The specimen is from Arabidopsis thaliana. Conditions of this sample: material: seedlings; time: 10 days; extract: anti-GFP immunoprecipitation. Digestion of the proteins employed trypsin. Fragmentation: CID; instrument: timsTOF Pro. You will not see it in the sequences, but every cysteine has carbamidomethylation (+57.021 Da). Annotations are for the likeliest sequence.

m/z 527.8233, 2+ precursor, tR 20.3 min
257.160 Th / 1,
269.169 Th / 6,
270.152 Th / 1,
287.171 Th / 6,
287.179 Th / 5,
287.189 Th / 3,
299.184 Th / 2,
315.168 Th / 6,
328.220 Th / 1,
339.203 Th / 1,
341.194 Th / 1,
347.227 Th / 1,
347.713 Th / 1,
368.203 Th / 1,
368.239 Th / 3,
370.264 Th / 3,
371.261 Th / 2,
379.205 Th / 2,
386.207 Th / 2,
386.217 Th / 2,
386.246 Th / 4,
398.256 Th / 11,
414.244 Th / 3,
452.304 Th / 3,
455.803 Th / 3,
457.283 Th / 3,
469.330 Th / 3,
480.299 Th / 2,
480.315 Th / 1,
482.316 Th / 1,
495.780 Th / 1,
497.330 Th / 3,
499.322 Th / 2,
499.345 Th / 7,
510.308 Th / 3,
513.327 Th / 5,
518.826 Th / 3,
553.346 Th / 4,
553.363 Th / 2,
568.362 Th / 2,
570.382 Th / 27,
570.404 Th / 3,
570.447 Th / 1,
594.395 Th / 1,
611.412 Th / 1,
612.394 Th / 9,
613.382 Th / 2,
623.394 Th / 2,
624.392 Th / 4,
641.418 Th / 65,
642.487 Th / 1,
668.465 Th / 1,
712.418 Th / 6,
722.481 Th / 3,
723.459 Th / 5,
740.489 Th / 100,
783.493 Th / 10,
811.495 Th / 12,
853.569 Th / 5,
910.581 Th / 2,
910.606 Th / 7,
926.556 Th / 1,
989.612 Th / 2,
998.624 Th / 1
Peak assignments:
- y4, 499.345
- y5, 570.382
- y6, 641.418
- y7, 740.489
- y8, 853.569
- y9, 910.581
- y9²⁺, 455.803
- y10²⁺, 499.322
- b4, 315.168
- b5, 414.244
- b8, 712.418
- b9, 811.495
- y4-NH3, 482.316
- y5-NH3, 553.346
- y6-NH3, 624.392
- y7-NH3, 723.459
- b8-H2O²⁺, 347.713
- a5, 386.246
- a9, 783.493
- parent-H2O²⁺, 518.826
- internal-VAAR, 398.256
Ranked matches: {"GSGIVAARVPK": "99%"}
Modified residues: none; Theoretical neutral mass: 1053.6295 Da; Precursor error: +2.4 ppm; Share of listed intensity explained: 72%; Bonds covered: 9 of 10; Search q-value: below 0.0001; Stretches of unproven order: P10-K11